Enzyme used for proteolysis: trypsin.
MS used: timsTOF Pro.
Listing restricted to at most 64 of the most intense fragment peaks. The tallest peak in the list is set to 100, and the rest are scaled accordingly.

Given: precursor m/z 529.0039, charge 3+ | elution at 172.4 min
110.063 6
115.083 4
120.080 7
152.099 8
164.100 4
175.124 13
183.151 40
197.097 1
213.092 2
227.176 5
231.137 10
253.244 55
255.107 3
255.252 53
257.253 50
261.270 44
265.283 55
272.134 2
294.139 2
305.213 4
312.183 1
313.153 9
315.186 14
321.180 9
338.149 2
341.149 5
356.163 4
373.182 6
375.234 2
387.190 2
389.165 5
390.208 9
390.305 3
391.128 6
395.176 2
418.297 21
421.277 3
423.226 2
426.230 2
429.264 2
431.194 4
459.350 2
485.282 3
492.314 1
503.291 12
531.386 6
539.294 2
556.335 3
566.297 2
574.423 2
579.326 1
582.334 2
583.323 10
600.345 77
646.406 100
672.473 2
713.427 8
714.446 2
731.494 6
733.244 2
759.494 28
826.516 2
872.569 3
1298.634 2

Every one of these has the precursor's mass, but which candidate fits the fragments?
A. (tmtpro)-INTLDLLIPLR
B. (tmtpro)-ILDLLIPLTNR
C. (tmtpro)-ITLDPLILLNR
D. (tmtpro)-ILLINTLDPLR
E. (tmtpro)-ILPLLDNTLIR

B, namely (tmtpro)-ILDLLIPLTNR.

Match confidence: 99%
Fragment annotation: y3 +TNR at 390.21 | y4 +L at 503.29 | y5 +P at 600.35 | y6 +I at 713.43 | y7 +L at 826.52 | b1 +(tmtpro)-I at 418.30 | b2 +L at 531.39 | b3 +D at 646.41 | b4 +L at 759.49 | b5 +L at 872.57 | y2-17 at 272.13 | y3-17 at 373.18 | y4-18 at 485.28 | y5-18 at 582.33 | y5-17 at 583.32 | a1 at 390.31 | a4 at 731.49 | int. PLTN at 426.23 | cleaved tag at 305.21